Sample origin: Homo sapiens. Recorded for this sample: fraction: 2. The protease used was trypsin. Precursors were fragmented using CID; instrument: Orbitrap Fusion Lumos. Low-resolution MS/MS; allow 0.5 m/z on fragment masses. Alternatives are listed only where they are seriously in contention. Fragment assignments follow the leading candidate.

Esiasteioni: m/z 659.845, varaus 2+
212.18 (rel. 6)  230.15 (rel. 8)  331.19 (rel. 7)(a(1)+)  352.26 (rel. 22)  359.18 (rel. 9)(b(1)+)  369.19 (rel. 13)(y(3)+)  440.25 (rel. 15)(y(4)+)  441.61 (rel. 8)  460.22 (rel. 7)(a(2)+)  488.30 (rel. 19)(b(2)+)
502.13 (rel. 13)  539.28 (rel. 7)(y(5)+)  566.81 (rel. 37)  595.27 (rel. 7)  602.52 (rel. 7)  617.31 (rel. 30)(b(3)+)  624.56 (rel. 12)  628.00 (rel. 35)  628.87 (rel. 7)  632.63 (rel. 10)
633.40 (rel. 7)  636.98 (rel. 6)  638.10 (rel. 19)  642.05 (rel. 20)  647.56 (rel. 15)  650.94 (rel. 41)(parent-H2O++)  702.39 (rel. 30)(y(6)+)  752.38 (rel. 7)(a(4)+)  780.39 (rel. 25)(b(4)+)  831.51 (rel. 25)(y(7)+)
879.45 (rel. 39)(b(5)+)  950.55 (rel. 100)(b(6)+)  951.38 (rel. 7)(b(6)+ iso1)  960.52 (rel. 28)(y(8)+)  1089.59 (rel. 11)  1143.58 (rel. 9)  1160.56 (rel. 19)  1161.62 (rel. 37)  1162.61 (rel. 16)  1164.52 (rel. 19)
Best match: (tmt)-EEEYVAPPR - 99%
Modified residues: a TMT 6/10/11-plex tag on the N-terminus | Calculated monoisotopic mass: 1317.6768 Da | Cleavages seen: 6 of 8 | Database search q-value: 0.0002 | Protein: E3 ubiquitin ligase TRAF3IP2 (TRAF3IP2, O43734) | Measured neutral mass: 1317.675 Da | Stretches of unproven order: P7-R9